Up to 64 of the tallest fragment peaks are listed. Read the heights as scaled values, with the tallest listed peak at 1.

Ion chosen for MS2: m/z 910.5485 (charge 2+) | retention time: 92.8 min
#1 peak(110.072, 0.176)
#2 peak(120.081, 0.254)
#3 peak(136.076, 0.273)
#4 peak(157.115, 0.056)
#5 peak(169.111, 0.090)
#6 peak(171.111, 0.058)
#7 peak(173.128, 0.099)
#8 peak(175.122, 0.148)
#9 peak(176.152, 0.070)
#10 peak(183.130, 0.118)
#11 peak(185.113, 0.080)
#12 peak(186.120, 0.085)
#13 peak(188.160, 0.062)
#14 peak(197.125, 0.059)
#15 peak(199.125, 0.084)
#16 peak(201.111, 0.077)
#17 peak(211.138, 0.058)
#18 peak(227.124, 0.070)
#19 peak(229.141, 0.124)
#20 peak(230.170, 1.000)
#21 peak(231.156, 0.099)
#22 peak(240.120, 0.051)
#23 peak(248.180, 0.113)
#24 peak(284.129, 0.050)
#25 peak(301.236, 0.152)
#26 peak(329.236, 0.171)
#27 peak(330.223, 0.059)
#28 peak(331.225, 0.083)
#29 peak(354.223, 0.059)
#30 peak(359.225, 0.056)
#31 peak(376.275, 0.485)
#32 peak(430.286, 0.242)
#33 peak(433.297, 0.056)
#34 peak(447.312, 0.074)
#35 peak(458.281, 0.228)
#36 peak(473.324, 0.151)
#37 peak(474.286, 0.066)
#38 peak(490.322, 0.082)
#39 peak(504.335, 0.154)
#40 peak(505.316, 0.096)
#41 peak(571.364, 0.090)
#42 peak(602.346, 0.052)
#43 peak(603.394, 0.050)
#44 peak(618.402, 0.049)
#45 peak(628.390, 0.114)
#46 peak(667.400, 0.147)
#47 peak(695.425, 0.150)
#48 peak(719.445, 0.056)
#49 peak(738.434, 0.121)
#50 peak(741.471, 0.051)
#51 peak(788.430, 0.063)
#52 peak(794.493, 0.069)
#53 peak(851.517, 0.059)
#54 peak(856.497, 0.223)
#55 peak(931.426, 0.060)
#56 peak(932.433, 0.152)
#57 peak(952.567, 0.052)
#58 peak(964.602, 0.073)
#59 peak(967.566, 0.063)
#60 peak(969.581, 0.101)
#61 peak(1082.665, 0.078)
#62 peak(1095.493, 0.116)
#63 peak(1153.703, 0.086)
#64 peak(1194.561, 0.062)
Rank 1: [+229.1629]-VELGIDLLAYGAK[+229.1629] [near certain, 99%]
PTMs: a TMT 6/10/11-plex tag on the N-terminus and a TMT 6/10/11-plex tag on K13 | Monoisotopic mass: 1819.0861 Da | Bond coverage: 12 of 12 | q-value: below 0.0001 | Order taken from the database: none
Labelled peaks:
#1 peak(110.072, 0.176) (?)
#2 peak(120.081, 0.254) (?)
#3 peak(136.076, 0.273) (Imm-Y)
#4 peak(157.115, 0.056) (?)
#5 peak(169.111, 0.090) (?)
#6 peak(171.111, 0.058) (?)
#7 peak(173.128, 0.099) (?)
#8 peak(175.122, 0.148) (?)
#9 peak(176.152, 0.070) (?)
#10 peak(183.130, 0.118) (?)
#11 peak(185.113, 0.080) (?)
#12 peak(186.120, 0.085) (?)
#13 peak(188.160, 0.062) (?)
#14 peak(197.125, 0.059) (?)
#15 peak(199.125, 0.084) (?)
#16 peak(201.111, 0.077) (?)
#17 peak(211.138, 0.058) (?)
#18 peak(227.124, 0.070) (?)
#19 peak(229.141, 0.124) (?)
#20 peak(230.170, 1.000) (tag ion)
#21 peak(231.156, 0.099) (?)
#22 peak(240.120, 0.051) (?)
#23 peak(248.180, 0.113) (?)
#24 peak(284.129, 0.050) (?)
#25 peak(301.236, 0.152) (?)
#26 peak(329.236, 0.171) (b1)
#27 peak(330.223, 0.059) (?)
#28 peak(331.225, 0.083) (?)
#29 peak(354.223, 0.059) (?)
#30 peak(359.225, 0.056) (?)
#31 peak(376.275, 0.485) (y1)
#32 peak(430.286, 0.242) (a2)
#33 peak(433.297, 0.056) (?)
#34 peak(447.312, 0.074) (y2)
#35 peak(458.281, 0.228) (b2)
#36 peak(473.324, 0.151) (?)
#37 peak(474.286, 0.066) (?)
#38 peak(490.322, 0.082) (?)
#39 peak(504.335, 0.154) (y3)
#40 peak(505.316, 0.096) (?)
#41 peak(571.364, 0.090) (b3)
#42 peak(602.346, 0.052) (?)
#43 peak(603.394, 0.050) (?)
#44 peak(618.402, 0.049) (?)
#45 peak(628.390, 0.114) (b4)
#46 peak(667.400, 0.147) (y4)
#47 peak(695.425, 0.150) (?)
#48 peak(719.445, 0.056) (?)
#49 peak(738.434, 0.121) (y5)
#50 peak(741.471, 0.051) (b5)
#51 peak(788.430, 0.063) (?)
#52 peak(794.493, 0.069) (?)
#53 peak(851.517, 0.059) (y6)
#54 peak(856.497, 0.223) (b6)
#55 peak(931.426, 0.060) (?)
#56 peak(932.433, 0.152) (?)
#57 peak(952.567, 0.052) (?)
#58 peak(964.602, 0.073) (y7)
#59 peak(967.566, 0.063) (?)
#60 peak(969.581, 0.101) (b7)
#61 peak(1082.665, 0.078) (b8)
#62 peak(1095.493, 0.116) (?)
#63 peak(1153.703, 0.086) (b9)
#64 peak(1194.561, 0.062) (?)

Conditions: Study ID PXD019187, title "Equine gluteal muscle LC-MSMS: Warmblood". The sample comes from Equus caballus. Sample conditions: strain: Warmblood; material: gluteus medius muscle; mixed groups: myofibrillar myopathy and control horses in one TMT10 set; extract: RIPA buffer protein extract, tryptic peptides. The peptides come from proteins digested with trypsin. These spectra were measured on Q Exactive HF.